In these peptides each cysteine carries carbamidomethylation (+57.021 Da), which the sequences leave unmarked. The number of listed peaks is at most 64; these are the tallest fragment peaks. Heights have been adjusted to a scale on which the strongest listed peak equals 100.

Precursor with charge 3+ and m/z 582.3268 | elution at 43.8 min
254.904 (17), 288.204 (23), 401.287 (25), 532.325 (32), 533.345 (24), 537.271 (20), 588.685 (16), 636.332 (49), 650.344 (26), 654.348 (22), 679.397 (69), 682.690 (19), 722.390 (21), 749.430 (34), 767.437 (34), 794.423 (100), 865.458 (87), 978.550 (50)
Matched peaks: 288.204 y2 +IR; 401.287 y3 +L; 532.325 y4 +M; 679.397 y5 +F; 794.423 y6 +D; 865.458 y7 +A; 978.550 y8 +L; 654.348 b7; 767.437 b8 +I; 636.332 b7-H2O; 749.430 b8-H2O
Top candidate: VIGPDATILADFMLIR 99%
Monoisotopic mass: 1743.9593 Da; Precursor error: -0.4 ppm; Backbone bonds with an ion: 8 of 15; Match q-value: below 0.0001; Observed mass: 1743.959 Da; Stretches of unproven order: V1-T7, I15-R16

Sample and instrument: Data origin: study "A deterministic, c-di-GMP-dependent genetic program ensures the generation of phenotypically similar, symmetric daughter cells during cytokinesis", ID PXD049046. Taxonomy: Myxococcus xanthus. The digestion used trypsin. Run on Orbitrap Exploris 480, fragmented with HCD.